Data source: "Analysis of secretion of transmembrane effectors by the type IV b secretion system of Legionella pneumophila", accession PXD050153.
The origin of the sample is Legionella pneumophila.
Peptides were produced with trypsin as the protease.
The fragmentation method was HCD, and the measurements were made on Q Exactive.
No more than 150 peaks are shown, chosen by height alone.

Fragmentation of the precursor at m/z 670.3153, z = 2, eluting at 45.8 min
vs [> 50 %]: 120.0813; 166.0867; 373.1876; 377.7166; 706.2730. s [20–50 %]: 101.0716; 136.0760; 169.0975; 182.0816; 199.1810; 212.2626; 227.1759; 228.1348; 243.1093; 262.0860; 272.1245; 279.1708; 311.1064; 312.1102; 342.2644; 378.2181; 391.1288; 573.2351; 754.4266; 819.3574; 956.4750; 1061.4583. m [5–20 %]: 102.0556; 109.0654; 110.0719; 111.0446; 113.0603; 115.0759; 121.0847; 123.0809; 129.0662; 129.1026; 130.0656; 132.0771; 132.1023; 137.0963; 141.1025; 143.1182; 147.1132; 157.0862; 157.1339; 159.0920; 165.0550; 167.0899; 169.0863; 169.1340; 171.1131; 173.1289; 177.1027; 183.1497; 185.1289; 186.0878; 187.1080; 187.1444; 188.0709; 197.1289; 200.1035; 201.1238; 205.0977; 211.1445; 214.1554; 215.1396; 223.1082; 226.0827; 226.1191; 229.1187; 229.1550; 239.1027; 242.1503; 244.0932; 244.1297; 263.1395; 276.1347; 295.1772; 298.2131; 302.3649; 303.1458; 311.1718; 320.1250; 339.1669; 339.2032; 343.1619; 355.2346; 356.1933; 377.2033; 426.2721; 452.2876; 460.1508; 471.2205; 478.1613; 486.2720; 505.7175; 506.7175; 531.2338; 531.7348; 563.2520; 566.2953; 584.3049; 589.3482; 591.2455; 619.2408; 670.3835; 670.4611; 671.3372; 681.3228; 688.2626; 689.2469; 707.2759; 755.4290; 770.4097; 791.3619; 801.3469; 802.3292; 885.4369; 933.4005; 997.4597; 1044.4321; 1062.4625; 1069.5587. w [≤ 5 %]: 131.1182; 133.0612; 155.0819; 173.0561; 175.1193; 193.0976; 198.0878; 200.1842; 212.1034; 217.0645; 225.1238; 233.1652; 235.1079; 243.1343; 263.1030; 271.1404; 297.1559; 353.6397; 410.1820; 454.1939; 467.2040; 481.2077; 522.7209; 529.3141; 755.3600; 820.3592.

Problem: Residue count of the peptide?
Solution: The peptide has 11 residues.

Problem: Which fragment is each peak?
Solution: Imm-Q 101.0716 | Imm-E 102.0556 | Imm-F 120.0813 | Imm-F isotope 121.0847 | y1+ 166.0867 | y1+ isotope 167.0899 | b2-CH4SO+ 198.0878 | b2+ 262.0860 | y2+ 279.1708 | internal DIN 343.1619 | internal INQ 356.1933 | b3+ 391.1288 | b4-H2O+ 460.1508 | internal DINQ 471.2205 | b4+ 478.1613 | a5+ 563.2520 | b5-H2O+ 573.2351 | b5+ 591.2455 | b6-H2O+ 688.2626 | b6-NH3+ 689.2469 | b6+ 706.2730 | b6+ isotope 707.2759 | b7-CH4SO+ 755.3600 | a7+ 791.3619 | b7-H2O+ 801.3469 | b7-NH3+ 802.3292 | b7+ 819.3574 | b7+ isotope 820.3592 | b8+ 933.4005 | b9-CH4SO+ 997.4597 | b9-NH3+ 1044.4321 | b9+ 1061.4583 | b9+ isotope 1062.4625

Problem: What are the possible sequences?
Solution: M(ox)NESIDINQIF
Estimated confidence: 99%

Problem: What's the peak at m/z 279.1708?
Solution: The peak at m/z 279.1708 comes from y2+, that is, the last 2 residues (IF), charge 1+.

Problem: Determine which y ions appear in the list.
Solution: y1 and y2.

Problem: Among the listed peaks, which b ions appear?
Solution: b2, b3, b4, b5, b6, b7, b8 and b9.